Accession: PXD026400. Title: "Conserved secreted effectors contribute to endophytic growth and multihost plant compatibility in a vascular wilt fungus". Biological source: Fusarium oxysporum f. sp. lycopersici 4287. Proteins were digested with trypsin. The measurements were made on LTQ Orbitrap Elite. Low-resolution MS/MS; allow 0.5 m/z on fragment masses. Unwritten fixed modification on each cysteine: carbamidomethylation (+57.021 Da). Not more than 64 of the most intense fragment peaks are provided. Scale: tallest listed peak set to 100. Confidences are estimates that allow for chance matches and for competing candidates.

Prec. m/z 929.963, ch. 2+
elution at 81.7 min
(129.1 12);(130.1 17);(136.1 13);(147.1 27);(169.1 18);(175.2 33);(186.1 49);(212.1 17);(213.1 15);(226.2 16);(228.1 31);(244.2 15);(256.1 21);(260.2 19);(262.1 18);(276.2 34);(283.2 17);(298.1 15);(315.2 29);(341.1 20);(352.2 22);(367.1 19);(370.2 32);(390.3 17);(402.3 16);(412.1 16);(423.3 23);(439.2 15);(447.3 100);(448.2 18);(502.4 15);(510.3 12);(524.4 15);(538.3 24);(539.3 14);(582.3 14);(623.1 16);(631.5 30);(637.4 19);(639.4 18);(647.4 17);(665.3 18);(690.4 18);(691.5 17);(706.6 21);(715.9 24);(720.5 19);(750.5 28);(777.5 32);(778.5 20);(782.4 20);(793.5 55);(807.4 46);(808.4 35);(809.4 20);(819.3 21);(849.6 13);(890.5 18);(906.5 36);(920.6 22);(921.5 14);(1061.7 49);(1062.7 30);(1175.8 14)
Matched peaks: 129.1 = y1-H2O; 130.1 = y1-NH3; 136.1 = Imm-Y; 147.1 = y1; 169.1 = b2-NH3; 186.1 = b2; 260.2 = y2; 298.1 = b3-NH3; 315.2 = b3; 412.1 = b4-NH3; 423.3 = y3; 538.3 = y4; 637.4 = y5; 715.9 = y13^2; 750.5 = y6; 849.6 = y7; 1061.7 = y9; 1062.7 = y9 isotope; 1175.8 = y10
Likeliest peptide: ANENPGTNPDVLVDYIK (confidence 99%)
Share of listed intensity explained: 29%; Backbone bonds with an ion: 12 of 16; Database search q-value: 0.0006; Source protein: Probable glucan endo-1,3-beta-glucosidase eglC (FOXG_06359, A0A0J9WLP2); Location: 141-157; Measured neutral mass: 1857.911 Da